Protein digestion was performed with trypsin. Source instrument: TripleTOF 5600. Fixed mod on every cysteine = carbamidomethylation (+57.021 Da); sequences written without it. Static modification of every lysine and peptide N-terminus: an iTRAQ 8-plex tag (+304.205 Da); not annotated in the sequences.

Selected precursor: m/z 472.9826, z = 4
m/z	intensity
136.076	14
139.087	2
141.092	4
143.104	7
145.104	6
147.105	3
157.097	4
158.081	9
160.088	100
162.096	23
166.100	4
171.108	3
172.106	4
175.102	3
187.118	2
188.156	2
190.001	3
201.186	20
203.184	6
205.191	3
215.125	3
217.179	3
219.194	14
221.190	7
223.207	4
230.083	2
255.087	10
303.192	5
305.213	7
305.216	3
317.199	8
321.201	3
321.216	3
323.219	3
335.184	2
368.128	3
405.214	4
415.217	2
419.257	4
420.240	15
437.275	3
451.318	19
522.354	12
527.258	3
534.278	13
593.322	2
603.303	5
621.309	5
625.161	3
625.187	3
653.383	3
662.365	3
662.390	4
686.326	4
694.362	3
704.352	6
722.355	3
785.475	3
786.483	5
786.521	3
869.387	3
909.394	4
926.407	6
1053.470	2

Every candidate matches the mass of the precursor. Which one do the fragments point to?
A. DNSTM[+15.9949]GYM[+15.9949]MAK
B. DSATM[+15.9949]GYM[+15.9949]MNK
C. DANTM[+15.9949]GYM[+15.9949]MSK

Choice A (DNSTM[+15.9949]GYM[+15.9949]MAK). The b and y ions that match come to 9 for A, 2 for B and 2 for C.

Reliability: probable, 85%
Close rivals: DNSTM[+15.9949]GYMM[+15.9949]AK: unlikely, 15%
Ions assigned (top candidate):
451.32  y1
420.24  b1
136.08  imm(Y)
534.28  b2
522.35  y2
926.41  b6
704.35  b4-H2O
603.30  b3-H2O
621.31  b3
909.39  b6-NH3
869.39  b5
653.38  y3
722.36  b4
694.36  a4
593.32  a3